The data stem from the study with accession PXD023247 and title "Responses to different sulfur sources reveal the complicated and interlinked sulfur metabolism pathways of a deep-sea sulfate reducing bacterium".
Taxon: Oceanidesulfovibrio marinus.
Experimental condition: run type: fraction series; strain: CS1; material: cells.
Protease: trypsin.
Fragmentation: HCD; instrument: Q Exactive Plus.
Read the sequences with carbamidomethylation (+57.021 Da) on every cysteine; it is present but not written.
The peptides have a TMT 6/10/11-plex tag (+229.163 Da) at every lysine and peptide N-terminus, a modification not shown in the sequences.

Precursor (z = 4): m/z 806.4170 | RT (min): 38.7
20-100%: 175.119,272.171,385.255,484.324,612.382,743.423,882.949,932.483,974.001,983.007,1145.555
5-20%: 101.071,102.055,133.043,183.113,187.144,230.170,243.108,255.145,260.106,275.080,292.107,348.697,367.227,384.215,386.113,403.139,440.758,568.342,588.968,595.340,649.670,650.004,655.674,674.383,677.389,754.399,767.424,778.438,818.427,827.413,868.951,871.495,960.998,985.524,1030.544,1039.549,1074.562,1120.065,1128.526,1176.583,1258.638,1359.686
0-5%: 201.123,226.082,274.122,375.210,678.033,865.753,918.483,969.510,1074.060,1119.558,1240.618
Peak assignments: {"101.07": "imm Q", "102.06": "imm E", "133.04": "imm C(cam)", "175.12": "y1", "183.11": "int VT-H2O", "201.12": "int VT", "230.17": "whole tag", "243.11": "int NQ", "255.15": "y2-NH3", "260.11": "int QM", "272.17": "y2", "274.12": "int IC", "275.08": "int CN", "348.70": "b4²⁺", "367.23": "b1", "375.21": "b5-H2O²⁺", "384.22": "b5²⁺", "385.26": "y3", "403.14": "int CNQ", "440.76": "b6²⁺", "484.32": "y4", "568.34": "b8²⁺", "588.97": "b13³⁺", "595.34": "b3", "612.38": "y5", "655.67": "b15³⁺", "674.38": "b10²⁺", "743.42": "y6", "754.40": "b11²⁺", "767.42": "b5", "818.43": "b12²⁺", "827.41": "b19³⁺", "882.95": "b13²⁺", "932.48": "b14²⁺", "974.00": "b15-H2O²⁺", "983.01": "b15²⁺", "985.52": "y8", "1030.54": "b16-H2O²⁺", "1039.55": "b16²⁺", "1119.56": "b17²⁺", "1120.07": "b17²⁺+i", "1128.53": "y9-NH3", "1145.56": "y9", "1176.58": "b18²⁺", "1240.62": "b19²⁺", "1258.64": "y10", "1359.69": "y11"}
Hits:
1) HLDTAIVRPDCQEVTICNQMQVLPR | firm, 99%
Modified residues: only the fixed ones
Monoisotopic mass: 3221.6310 Da
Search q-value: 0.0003
Precursor neutral mass: 3221.639 Da
Residues whose order the peaks leave open: L2-D3, V7-R8, P9-D10